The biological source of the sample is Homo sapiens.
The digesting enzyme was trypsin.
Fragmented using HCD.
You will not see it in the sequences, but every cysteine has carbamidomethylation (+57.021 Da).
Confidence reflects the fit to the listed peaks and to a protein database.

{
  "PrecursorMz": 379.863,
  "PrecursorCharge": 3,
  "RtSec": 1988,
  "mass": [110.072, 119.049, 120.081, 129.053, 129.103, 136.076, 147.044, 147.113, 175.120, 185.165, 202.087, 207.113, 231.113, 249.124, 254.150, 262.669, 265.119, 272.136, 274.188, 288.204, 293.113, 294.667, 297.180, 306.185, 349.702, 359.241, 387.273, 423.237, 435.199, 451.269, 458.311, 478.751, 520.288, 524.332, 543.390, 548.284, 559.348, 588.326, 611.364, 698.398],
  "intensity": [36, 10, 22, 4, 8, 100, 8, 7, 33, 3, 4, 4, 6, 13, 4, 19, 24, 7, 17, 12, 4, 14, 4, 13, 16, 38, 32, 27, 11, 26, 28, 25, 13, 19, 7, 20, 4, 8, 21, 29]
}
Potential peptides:
1. YEFSSHIVR (99%)
Modifications: none
Formula: C52H76N14O15
Calculated mass: 1136.5615 Da
Backbone bonds with an ion: 7 of 8
Observed mass: 1136.567 Da
What each peak is:
y1 175.12
y2 274.19
y3 387.27
y4 524.33
y4 2+ 262.67
y5 611.36
y5 2+ 306.19
y6 698.40
y6 2+ 349.70
y7 2+ 423.24
b2 293.11
y5-H2O 2+ 297.18
y8-H2O 2+ 478.75
a2 265.12
Imm-H 110.07
Imm-F 120.08
Imm-Y 136.08